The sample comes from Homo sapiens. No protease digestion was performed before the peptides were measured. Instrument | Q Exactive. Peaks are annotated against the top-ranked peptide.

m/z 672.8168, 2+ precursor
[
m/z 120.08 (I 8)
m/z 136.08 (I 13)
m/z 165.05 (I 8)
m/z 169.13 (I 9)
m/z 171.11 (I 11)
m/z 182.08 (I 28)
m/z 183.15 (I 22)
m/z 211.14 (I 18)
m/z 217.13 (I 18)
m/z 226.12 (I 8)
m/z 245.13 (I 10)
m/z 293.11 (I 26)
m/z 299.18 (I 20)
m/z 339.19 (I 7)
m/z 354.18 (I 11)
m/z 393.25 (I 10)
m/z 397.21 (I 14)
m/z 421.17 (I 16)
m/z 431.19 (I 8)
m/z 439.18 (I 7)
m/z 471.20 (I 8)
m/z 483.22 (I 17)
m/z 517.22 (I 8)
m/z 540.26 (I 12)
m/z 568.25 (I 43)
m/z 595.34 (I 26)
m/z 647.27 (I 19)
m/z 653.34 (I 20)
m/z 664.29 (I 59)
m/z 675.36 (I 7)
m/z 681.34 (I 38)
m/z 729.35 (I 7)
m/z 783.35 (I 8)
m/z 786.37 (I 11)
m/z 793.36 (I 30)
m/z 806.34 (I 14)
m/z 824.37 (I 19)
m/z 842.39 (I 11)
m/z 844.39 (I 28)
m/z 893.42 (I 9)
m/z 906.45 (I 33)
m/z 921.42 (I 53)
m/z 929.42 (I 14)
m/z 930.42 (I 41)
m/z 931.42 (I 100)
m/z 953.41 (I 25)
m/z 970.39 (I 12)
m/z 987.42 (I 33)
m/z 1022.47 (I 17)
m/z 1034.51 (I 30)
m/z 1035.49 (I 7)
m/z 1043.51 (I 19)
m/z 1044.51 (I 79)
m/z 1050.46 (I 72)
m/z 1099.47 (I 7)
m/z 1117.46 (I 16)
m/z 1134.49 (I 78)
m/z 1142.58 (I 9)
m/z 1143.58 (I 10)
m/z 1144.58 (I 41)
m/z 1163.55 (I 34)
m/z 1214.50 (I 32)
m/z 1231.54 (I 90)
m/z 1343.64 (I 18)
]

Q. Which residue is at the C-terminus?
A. The residue is tyrosine (Y).

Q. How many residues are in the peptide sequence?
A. 11 residues long.

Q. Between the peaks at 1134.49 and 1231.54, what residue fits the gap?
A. The gap comes to 97.05. The residue that fits is proline (P), residue mass 97.05.

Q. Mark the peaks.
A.
182.08 y1
439.18 y3
664.29 y5
987.42 y8
1134.49 y9
1231.54 y10
211.14 b2
681.34 b6
906.45 b8
1034.51 b9
1163.55 b10
293.11 y2-H2O
421.17 y3-H2O
647.27 y5-NH3
783.35 y6-H2O
970.39 y8-NH3
1117.46 y9-NH3
1214.50 y10-NH3
183.15 a2
653.34 a6
217.13 PF-CO internal
226.12 PQ internal
245.13 PF internal
354.18 PQQ internal
431.19 PFGE internal
471.20 FGEH internal
483.22 PQQE internal
568.25 PFGEH internal
120.08 Imm-F
136.08 Imm-Y

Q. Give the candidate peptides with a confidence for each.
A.
- LPFGEHPQQEY	0.99

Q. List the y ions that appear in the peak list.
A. y1, y3, y5, y8, y9 and y10.

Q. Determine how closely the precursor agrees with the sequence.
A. The m/z should be 672.8146 in theory, so the error is +3.3 ppm.

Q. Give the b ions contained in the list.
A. b2, b6, b8, b9 and b10.